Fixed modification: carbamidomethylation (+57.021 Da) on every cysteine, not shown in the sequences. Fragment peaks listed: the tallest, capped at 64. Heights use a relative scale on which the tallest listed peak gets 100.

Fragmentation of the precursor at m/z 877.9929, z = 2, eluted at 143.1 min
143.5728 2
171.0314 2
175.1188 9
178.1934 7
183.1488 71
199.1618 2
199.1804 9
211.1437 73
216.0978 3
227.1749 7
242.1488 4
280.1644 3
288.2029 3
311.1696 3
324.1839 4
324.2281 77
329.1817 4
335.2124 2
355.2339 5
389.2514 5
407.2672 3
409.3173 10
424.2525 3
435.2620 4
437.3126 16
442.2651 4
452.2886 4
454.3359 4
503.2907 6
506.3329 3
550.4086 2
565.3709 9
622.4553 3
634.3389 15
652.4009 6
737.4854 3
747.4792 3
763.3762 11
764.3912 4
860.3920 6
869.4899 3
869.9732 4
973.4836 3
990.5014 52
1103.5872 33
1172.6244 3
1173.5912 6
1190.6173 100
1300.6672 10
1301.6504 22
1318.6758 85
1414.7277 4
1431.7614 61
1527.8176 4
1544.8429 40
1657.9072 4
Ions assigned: 175.1188 (y1); 183.1488 (a2); 199.1804 (int. IL-28); 211.1437 (b2); 216.0978 (int. QS); 227.1749 (int. IL); 242.1488 (int. LQ); 288.2029 (y2); 311.1696 (int. LQS-18); 324.2281 (b3); 329.1817 (int. LQS); 355.2339 (int. LLQ); 389.2514 (y3); 409.3173 (a4); 437.3126 (b4); 442.2651 (int. LLQS); 503.2907 (y4); 565.3709 (b5); 634.3389 (y5); 652.4009 (b6); 747.4792 (b7-18); 763.3762 (y6); 860.3920 (y7-17); 973.4836 (y8-17); 990.5014 (y8); 1103.5872 (y9); 1173.5912 (y10-17); 1190.6173 (y10); 1300.6672 (y11-18); 1301.6504 (y11-17); 1318.6758 (y11); 1414.7277 (y12-17); 1431.7614 (y12); 1527.8176 (y13-17); 1544.8429 (y13)
Rank 1: PILLQSLLNEMNTLR - very strong, 99%
Modified residues: none; Chemical formula: C77H135N21O23S; Theoretical neutral mass: 1753.9760 Da; Share of listed intensity explained: 92%; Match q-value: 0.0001; Protein match: Bestrophin-1 (BEST1, O76090); Taxon: Homo sapiens

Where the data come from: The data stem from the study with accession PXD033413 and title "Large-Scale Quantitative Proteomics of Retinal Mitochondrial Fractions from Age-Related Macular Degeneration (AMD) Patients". The sample was taken from Homo sapiens. Experimental condition: material: retinal pigment epithelium, organelle-enriched fraction; clinical group: no AMD (Minnesota Grading System stage 1). The peptides result from digestion with trypsin. Spectra were acquired on Orbitrap Fusion Lumos.